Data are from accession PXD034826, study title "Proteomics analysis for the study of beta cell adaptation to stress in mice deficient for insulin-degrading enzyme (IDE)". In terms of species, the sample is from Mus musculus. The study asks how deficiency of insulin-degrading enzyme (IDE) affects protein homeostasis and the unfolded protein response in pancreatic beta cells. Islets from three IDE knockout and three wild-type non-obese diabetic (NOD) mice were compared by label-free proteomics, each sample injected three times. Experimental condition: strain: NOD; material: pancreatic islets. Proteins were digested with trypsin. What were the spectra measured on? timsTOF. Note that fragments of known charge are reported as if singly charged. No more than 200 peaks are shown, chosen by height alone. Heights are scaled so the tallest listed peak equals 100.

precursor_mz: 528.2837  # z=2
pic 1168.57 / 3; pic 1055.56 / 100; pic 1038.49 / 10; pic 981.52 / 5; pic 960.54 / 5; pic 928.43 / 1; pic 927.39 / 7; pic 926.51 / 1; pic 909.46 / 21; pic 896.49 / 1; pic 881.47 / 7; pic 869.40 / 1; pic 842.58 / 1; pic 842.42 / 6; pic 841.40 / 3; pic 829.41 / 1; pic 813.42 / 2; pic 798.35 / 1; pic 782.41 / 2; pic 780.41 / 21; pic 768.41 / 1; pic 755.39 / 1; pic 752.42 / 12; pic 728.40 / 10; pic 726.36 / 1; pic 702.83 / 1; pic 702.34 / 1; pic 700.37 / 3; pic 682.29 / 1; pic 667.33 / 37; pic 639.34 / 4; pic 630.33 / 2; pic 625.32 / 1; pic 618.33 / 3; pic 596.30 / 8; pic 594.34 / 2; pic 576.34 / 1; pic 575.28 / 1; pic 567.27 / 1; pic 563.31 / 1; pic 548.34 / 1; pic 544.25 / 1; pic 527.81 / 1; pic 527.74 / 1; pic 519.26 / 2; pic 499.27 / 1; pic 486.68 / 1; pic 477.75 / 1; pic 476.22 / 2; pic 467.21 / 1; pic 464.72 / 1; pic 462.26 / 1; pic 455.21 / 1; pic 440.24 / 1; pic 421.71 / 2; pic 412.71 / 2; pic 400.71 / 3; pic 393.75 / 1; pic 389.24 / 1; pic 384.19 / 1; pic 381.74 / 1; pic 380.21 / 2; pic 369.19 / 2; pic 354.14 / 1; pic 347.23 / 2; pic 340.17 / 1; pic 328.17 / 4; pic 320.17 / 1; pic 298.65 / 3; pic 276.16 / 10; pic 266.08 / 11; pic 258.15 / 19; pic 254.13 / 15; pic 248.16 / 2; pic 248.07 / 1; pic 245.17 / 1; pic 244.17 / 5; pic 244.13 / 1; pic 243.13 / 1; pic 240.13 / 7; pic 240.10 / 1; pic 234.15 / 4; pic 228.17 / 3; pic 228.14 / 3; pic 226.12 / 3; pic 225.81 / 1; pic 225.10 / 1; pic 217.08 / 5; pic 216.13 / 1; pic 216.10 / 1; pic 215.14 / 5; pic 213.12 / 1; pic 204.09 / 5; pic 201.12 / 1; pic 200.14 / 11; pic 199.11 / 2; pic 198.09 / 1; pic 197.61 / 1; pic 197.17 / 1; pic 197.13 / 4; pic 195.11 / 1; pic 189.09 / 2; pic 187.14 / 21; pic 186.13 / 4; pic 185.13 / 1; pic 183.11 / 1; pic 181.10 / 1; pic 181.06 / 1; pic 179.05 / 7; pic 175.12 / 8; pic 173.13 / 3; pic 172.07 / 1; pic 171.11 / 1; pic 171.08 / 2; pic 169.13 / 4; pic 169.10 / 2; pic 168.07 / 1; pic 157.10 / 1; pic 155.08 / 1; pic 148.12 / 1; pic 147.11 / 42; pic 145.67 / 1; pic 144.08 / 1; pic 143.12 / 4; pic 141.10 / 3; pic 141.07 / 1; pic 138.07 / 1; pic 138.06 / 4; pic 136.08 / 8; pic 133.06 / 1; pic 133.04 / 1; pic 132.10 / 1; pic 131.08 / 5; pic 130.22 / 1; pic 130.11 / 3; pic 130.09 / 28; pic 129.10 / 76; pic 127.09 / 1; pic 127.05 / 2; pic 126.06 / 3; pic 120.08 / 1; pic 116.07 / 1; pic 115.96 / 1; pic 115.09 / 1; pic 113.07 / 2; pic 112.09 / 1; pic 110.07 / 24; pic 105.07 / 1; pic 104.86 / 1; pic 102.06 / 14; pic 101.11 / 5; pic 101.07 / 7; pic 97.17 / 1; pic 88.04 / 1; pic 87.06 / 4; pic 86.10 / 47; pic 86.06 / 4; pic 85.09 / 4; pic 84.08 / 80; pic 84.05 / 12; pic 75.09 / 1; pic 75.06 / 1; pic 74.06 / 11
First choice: [+57.0215]-NRPGNALEK 55%; something else 45%
Peaks accounted for: y1 147.11; y2 276.16; y3 389.24; y7 728.40; b1 172.07; b2 328.17; b5 596.30; b5(2+) 298.65; b6 667.33; b7 780.41; b8 909.46; y1-H2O 129.10; y1-NH3 130.09; y2-H2O 258.15; a1 144.08; a6 639.34; a7 752.42; a8 881.47; p 1055.56; imm(E-H2O) 84.05; imm(K-NH3) 84.08; imm(L/I) 86.10; imm(N) 87.06; imm(K) 101.11; imm(E) 102.06; imm(R-NH3) 112.09; imm(K-NH3)+i 85.09; y1-H2O+i 130.11; y1+i 148.12